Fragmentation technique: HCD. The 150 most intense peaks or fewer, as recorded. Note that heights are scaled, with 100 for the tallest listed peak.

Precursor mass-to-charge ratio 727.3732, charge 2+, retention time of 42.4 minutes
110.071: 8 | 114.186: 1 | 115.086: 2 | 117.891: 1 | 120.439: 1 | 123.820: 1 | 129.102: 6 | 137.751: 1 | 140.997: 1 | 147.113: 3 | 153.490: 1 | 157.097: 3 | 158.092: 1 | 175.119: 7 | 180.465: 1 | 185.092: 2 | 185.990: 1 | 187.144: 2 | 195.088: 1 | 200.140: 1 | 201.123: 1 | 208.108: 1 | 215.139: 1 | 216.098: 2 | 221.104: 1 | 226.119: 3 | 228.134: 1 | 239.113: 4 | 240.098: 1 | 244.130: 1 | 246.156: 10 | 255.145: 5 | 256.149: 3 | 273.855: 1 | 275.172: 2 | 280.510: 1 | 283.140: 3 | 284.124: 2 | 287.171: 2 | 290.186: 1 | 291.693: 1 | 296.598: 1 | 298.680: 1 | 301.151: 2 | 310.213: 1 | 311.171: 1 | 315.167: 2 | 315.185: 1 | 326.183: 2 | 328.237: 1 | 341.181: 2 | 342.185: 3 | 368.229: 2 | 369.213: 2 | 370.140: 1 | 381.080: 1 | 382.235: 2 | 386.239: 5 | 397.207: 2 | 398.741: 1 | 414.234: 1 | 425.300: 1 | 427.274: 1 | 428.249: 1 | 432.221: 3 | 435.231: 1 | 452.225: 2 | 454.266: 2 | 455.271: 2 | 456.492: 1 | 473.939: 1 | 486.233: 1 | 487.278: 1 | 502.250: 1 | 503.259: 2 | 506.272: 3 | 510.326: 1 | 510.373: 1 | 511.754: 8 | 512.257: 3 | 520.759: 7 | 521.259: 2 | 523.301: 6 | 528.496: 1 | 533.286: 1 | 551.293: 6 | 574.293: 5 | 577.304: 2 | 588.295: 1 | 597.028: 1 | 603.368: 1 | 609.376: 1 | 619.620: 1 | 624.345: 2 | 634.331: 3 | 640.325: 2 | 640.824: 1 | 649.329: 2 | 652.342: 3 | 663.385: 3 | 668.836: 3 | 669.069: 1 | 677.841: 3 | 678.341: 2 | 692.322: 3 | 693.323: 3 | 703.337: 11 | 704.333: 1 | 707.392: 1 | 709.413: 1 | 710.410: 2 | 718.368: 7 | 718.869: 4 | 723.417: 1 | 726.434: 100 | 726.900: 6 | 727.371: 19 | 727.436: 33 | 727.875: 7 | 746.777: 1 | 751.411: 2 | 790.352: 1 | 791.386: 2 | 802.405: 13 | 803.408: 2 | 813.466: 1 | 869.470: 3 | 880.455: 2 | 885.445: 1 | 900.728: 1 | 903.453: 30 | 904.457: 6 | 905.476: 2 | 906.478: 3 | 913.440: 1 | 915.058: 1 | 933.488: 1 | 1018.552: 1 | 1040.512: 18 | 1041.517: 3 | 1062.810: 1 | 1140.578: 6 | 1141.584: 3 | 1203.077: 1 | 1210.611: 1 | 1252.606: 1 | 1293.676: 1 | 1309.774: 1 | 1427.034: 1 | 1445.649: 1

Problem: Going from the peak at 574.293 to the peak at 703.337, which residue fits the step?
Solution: The spacing of 129.044 matches glutamate (E), whose residue mass is 129.043.

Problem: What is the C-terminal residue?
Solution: R = arginine.

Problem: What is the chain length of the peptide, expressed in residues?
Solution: Residues: 15.

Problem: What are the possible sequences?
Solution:
1) VGSGLHTVEAAGEAR	0.99

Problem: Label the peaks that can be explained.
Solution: 110.071 imm H, 129.102 a2, 157.097 b2, 158.092 y1-NH3, 175.119 y1, 201.123 int. TV, 221.104 int. HT-H2O, 226.119 b3-H2O, 239.113 int. HT, 244.130 b3, 246.156 y2, 283.140 b4-H2O, 301.151 b4, 315.167 int. GSGL, 386.239 a5, 414.234 b5, 432.221 y4, 486.233 y5-NH3, 503.259 y5, 511.754 y10-H2O²⁺, 512.257 y10-H2O²⁺ M+1, 520.759 y10²⁺, 521.259 y10²⁺ M+1, 523.301 a6, 533.286 b6-H2O, 551.293 b6, 574.293 y6, 577.304 y11²⁺, 624.345 a7, 634.331 b7-H2O, 649.329 y13²⁺, 652.342 b7, 668.836 y14-H2O²⁺, 677.841 y14²⁺, 678.341 y14²⁺ M+1, 703.337 y7, 718.368 prec-H2O²⁺, 718.869 prec-H2O²⁺ M+1, 723.417 a8, 727.371 prec²⁺, 727.875 prec²⁺ M+1, 751.411 b8, 802.405 y8, 803.408 y8 M+1, 880.455 b9, 885.445 y9-H2O, 903.453 y9, 904.457 y9 M+1, 1040.512 y10, 1041.517 y10 M+1, 1210.611 y12

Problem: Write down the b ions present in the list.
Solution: b2, b3, b4, b5, b6, b7, b8 and b9.

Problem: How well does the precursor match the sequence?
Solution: Theoretical m/z 727.3733; mass error -0.2 ppm.